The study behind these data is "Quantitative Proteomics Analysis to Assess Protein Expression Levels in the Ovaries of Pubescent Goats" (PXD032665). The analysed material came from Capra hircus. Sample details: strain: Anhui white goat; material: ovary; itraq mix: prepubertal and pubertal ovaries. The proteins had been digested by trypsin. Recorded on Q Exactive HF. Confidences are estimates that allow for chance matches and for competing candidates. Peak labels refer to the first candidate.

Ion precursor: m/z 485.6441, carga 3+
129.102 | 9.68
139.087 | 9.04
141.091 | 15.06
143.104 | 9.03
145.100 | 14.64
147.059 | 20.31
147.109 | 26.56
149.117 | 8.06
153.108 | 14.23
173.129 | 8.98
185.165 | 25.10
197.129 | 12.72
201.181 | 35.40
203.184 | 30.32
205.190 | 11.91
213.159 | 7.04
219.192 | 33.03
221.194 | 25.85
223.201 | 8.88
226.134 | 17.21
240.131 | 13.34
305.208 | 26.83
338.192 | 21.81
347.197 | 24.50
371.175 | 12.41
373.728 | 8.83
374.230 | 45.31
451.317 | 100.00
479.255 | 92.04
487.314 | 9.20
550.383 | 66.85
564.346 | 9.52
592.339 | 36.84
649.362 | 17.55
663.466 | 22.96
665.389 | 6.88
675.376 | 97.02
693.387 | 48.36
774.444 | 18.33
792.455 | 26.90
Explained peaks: 451.317 -> y1; 675.376 -> b3-H2O; 479.255 -> b1; 550.383 -> y2; 693.387 -> b3; 592.339 -> b2; 792.455 -> b4; 305.208 -> tag ion; 185.165 -> int VI-CO; 663.466 -> y3; 774.444 -> b4-H2O; 564.346 -> a2; 213.159 -> int VI; 665.389 -> a3
ID: [iTRAQ8plex]-C[Propionamide]LTVIVK[iTRAQ8plex]
Confidence: 90%
Runners-up: none close
Modified residues: an iTRAQ 8-plex tag on the N-terminus, propionamide on C1 and an iTRAQ 8-plex tag on K7
Molecular formula: C52[13C]14H119N15[15N]2O16S
Matched intensity: 56%
Backbone bonds with an ion: 6 of 6
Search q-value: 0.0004